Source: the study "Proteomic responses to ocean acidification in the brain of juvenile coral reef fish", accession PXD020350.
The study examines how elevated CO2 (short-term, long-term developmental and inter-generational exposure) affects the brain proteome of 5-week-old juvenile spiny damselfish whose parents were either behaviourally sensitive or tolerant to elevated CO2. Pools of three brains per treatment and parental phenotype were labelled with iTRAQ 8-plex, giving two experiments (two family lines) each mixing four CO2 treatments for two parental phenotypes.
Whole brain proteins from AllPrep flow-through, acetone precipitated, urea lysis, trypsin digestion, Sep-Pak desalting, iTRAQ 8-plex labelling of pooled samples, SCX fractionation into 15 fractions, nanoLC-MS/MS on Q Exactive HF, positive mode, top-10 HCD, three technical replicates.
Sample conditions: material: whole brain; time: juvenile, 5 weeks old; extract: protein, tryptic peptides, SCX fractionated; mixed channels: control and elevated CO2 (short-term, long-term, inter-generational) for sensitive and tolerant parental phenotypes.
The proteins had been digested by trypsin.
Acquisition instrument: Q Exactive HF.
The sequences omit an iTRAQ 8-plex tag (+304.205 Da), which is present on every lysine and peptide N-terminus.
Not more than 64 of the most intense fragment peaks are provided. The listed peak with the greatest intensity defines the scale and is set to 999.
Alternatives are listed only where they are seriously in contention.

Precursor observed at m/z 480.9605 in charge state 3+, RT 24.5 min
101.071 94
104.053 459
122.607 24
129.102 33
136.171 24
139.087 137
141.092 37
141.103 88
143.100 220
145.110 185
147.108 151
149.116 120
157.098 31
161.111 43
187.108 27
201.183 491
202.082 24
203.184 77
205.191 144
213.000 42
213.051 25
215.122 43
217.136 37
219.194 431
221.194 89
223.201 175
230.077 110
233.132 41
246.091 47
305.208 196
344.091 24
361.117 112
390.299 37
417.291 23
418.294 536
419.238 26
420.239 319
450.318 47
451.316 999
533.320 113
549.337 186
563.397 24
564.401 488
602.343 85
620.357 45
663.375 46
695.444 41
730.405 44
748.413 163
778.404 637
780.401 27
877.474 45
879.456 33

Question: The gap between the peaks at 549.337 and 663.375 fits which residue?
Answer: Gap: 114.038 | Match: asparagine (N) | Residue mass: 114.043

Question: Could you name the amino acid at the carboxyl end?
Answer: Lysine, i.e. K.

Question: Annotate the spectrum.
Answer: 451.316 = y1 | 564.401 = y2 | 418.294 = b1 | 549.337 = b2 | 663.375 = b3 | 778.404 = b4 | 877.474 = b5 | 390.299 = a1 | 202.082 = internal ND-CO | 230.077 = internal ND | 246.091 = internal MN | 361.117 = internal MND | 104.053 = imm. M

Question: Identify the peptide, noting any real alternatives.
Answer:
#1 IMNDVIK - 0.99
Probable co-eluting peptide: DLSQMLK, charge 3, m/z 481.62; its peaks: 533.320 = b2 | 620.357 = b3 | 695.444 = y3 | 748.413 = b4 | 879.456 = b5